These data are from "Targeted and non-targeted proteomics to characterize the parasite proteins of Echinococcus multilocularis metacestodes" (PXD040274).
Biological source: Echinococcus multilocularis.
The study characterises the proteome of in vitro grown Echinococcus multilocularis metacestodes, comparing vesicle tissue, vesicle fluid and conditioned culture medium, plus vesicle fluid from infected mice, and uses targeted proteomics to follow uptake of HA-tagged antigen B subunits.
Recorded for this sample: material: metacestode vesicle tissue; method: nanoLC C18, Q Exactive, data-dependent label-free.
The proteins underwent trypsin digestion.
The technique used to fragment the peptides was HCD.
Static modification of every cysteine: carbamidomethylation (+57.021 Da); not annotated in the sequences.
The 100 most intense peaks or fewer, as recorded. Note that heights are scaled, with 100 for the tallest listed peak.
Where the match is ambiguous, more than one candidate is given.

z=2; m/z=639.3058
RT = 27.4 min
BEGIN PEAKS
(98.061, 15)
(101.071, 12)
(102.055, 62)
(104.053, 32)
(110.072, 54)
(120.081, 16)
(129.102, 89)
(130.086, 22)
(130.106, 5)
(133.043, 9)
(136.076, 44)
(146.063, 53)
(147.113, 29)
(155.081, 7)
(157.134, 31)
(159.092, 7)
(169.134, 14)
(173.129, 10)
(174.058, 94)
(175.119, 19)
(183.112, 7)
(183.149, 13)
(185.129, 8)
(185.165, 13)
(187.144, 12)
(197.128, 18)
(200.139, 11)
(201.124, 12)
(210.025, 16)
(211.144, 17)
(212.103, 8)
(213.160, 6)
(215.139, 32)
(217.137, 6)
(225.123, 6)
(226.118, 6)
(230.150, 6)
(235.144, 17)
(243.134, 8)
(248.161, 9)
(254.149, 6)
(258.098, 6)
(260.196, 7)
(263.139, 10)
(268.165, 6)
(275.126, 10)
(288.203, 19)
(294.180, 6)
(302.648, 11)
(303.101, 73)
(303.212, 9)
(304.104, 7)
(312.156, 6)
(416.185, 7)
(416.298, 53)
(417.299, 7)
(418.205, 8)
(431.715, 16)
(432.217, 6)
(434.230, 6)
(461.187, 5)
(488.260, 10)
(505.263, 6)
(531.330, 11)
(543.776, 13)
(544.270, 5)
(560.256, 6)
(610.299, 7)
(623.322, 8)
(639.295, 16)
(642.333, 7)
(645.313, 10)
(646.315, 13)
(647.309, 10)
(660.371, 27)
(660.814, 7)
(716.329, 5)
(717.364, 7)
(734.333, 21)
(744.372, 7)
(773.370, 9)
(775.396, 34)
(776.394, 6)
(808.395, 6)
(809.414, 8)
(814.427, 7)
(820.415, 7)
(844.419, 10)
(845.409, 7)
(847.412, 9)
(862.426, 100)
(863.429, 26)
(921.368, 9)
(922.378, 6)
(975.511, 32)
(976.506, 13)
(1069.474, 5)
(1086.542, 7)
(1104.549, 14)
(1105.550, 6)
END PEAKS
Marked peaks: 147.11 y1 +K, 303.21 y2 +R, 416.30 y3 +L, 531.33 y4 +D, 660.37 y5 +E, 775.40 y6 +D, 862.43 y7 +S, 431.72 y7^2, 975.51 y8 +L, 488.26 y8^2, 1104.55 y9 +E, 174.06 b1 +[+42.0106]-M, 303.10 b2 +E, 416.19 b3 +L, 129.10 y1-H2O, 130.09 y1-NH3, 844.42 y7-H2O, 845.41 y7-NH3, 1086.54 y9-H2O, 543.78 y9-H2O^2, 544.27 y9-NH3^2, 146.06 a1, 173.13 internal-LS-CO, 183.11 internal-LS-H2O, 201.12 internal-LS, 215.14 internal-EL-CO, 225.12 internal-EL-H2O, 243.13 internal-EL, 102.06 E immonium, 104.05 M immonium, 130.11 y1-H2O isotope, 304.10 b2 isotope, 417.30 y3 isotope, 432.22 y7^2 isotope, 776.39 y6 isotope, 863.43 y7 isotope, 976.51 y8 isotope, 1105.55 y9 isotope
First choice: [+42.0106]-MELSDEDLRK [99%]
Modifications: acetylation on the N-terminus
Theoretical neutral mass: 1276.5969 Da
Precursor mass error: +0.1 ppm
Share of listed intensity explained: 58%
Bonds covered: 9 of 9
Observed mass: 1276.597 Da
Residues whose order the peaks leave open: none